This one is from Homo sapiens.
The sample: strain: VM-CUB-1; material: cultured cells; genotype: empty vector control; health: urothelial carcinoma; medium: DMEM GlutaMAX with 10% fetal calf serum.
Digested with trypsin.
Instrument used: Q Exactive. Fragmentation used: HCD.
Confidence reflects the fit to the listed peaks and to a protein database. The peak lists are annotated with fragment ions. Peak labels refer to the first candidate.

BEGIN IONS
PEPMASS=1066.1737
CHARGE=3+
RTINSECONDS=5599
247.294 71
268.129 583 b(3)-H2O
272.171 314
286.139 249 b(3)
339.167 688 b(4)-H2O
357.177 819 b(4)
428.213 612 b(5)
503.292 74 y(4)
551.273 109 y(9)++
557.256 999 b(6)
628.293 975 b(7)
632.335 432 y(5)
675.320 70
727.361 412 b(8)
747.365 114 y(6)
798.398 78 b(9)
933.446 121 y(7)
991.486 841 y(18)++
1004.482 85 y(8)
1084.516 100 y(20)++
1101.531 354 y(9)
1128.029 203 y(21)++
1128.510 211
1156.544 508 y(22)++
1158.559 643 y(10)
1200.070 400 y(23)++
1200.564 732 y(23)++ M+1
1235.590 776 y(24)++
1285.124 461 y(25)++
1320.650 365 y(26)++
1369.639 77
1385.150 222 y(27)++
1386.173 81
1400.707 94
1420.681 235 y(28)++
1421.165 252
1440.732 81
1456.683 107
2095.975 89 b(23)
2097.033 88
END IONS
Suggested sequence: [Acetyl]-AATAAEAVASGSGEPREEAGALGPAWDESQLR
Estimated probability: 0.99
Other candidates: none
Theoretical neutral mass: 3195.5069 Da | Precursor mass error: -2.4 ppm | Explained intensity: 89% | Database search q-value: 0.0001 | Species: Homo sapiens